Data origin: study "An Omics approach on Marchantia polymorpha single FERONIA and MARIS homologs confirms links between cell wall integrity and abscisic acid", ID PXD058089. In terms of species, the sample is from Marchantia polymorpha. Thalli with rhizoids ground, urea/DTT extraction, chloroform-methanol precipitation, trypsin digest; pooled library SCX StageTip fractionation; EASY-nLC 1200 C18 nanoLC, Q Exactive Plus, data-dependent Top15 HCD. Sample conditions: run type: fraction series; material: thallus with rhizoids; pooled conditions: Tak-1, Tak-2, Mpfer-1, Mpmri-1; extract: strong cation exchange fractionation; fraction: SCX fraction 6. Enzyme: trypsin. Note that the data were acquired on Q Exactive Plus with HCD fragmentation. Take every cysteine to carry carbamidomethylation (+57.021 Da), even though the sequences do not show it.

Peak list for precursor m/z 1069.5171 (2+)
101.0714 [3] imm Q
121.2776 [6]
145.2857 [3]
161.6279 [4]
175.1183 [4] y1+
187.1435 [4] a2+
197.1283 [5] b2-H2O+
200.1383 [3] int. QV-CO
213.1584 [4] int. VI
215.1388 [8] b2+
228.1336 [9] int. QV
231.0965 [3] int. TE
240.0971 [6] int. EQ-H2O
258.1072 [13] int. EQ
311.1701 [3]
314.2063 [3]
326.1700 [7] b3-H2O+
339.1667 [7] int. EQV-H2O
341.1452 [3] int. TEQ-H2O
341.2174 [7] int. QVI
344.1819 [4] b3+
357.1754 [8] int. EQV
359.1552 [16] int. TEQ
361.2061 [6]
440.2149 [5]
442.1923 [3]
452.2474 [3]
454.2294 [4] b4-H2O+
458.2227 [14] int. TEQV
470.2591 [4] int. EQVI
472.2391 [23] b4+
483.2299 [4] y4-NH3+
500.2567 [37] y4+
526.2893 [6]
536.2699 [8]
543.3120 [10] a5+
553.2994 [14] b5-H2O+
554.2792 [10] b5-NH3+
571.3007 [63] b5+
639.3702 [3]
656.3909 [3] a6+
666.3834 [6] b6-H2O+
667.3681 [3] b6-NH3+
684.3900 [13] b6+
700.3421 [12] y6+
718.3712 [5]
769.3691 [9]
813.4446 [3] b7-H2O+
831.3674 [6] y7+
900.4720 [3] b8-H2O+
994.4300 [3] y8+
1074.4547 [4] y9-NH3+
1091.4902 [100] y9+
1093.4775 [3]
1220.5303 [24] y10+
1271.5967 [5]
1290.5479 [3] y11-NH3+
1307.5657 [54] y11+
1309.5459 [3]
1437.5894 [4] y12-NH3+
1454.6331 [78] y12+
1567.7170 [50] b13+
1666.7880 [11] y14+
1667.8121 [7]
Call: LTEQVIFSEPYMEAPNNR (prob. 99%)
PTMs: none
Theoretical neutral mass: 2137.0150 Da
Share of listed intensity explained: 89%
Backbone bonds with an ion: 14 of 17
Order taken from the database: L1-T2, P15-N17